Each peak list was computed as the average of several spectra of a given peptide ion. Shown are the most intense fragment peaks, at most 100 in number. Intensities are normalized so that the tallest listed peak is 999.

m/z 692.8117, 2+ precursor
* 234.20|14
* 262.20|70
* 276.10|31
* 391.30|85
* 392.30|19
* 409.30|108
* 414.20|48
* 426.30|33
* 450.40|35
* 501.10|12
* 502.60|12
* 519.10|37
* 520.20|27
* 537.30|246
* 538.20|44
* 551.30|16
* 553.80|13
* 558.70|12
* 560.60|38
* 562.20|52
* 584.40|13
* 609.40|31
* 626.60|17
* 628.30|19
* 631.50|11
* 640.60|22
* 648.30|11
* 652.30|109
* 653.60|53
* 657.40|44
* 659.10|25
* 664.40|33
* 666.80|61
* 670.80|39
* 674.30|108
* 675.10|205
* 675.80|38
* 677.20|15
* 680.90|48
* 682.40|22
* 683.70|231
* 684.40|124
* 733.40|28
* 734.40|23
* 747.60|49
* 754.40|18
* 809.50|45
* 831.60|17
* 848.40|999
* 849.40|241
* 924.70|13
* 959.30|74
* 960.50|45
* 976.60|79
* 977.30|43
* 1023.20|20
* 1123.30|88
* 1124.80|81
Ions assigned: 450.40 -> y4+, 652.30 -> y6+ +DS, 848.40 -> y8+ +PV, 976.60 -> y9+ +Q, 409.30 -> b3+ +C(+57.02)TF, 391.30 -> b3-H2O+, 537.30 -> y5+ or b4+, 1123.30 -> b10+ or y10+, 683.70 -> prec-H2O++, 392.30 -> b3-H2O+ iso1, 849.40 -> y8+ iso1
Interpretation: C(+57.02)TFQPVDSSTSR
Confidence: confident, 99%
Next best: none in contention
Modifications: carbamidomethylation on C1
Source protein: Copper-transporting ATPase ccc2 (ccc2, O59666)
Species: Schizosaccharomyces pombe
Residues the ladder does not order: C1-F3, P5-V6, D7-S8, S9-R12

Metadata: Sample origin: Schizosaccharomyces pombe. The data were collected using CID fragmentation. Fragment m/z values are accurate only to about 0.5.